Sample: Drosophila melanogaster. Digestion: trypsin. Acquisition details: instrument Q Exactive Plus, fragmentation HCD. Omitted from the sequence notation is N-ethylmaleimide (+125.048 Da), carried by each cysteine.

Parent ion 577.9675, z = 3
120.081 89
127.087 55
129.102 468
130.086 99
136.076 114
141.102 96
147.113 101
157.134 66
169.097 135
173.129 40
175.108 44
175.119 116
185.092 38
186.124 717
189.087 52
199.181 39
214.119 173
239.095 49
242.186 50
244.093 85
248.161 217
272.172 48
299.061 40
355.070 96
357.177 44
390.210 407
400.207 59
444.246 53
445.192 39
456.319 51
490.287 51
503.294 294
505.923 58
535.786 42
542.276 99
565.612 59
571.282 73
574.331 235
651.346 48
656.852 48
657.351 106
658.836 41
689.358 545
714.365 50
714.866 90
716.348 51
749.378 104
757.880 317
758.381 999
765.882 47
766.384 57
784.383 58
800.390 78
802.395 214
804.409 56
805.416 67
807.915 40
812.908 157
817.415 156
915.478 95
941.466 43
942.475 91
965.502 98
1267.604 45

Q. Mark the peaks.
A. 175.119 (y1), 242.186 (b2), 357.177 (int LQD), 390.210 (y3), 400.207 (y7-H2O^2+), 445.192 (int DSEL), 503.294 (y4), 574.331 (y5), 689.358 (y6), 784.383 (b7-H2O), 800.390 (y7-NH3), 802.395 (b7), 817.415 (y7), 915.478 (b8)

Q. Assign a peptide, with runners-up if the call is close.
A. LKTQDSELQDAISQR, very high

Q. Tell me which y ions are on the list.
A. y1, y3, y4, y5, y6 and y7.

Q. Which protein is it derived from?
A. Serine/threonine-protein kinase Genghis Khan (gek, Q9W1B0), residues 506 to 520.